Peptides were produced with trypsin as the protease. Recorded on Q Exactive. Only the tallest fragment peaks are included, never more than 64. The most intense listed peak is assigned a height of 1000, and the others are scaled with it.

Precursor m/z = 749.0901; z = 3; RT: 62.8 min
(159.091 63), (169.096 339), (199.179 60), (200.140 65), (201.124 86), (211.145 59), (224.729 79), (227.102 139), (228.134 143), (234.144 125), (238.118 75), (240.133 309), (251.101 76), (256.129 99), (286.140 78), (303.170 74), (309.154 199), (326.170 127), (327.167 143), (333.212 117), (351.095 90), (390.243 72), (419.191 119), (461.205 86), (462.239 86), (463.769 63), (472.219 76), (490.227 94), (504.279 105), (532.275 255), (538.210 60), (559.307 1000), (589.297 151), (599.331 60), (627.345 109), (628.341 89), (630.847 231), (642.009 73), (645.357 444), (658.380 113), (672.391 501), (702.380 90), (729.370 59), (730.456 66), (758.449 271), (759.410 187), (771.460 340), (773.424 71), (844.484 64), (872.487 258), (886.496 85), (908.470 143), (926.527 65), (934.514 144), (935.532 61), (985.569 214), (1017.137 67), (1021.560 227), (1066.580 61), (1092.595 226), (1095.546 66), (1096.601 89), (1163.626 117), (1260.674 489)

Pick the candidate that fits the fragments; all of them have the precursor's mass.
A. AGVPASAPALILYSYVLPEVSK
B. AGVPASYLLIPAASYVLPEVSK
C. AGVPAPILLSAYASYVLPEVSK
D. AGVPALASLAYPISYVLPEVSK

AGVPASYLLIPAASYVLPEVSK, option B. Per candidate, the matched b and y ions number 8 for A, 15 for B, 10 for C and 8 for D.

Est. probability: 99%
Peak labels: 234.144 -> y2 +SK; 333.212 -> y3 +V; 559.307 -> y5 +PE; 672.391 -> y6 +L; 771.460 -> y7 +V; 934.514 -> y8 +Y; 1021.560 -> y9 +S; 1092.595 -> y10 +A; 1163.626 -> y11 +A; 1260.674 -> y12 +P; 630.847 -> y12 2+; 228.134 -> b3 +AGV; 759.410 -> b8; 872.487 -> b9 +L; 985.569 -> b10 +I; 200.140 -> a3; 169.096 -> int. PA; 211.145 -> int. IP; 227.102 -> int. PE; 238.118 -> int. PAS-H2O; 240.133 -> int. PAA; 251.101 -> int. SY; 256.129 -> int. PAS; 326.170 -> int. PEV; 327.167 -> int. PAAS; 419.191 -> int. PASY; 490.227 -> int. PAASY; 532.275 -> int. PASYL; 589.297 -> int. PAASYV; 645.357 -> int. PASYLL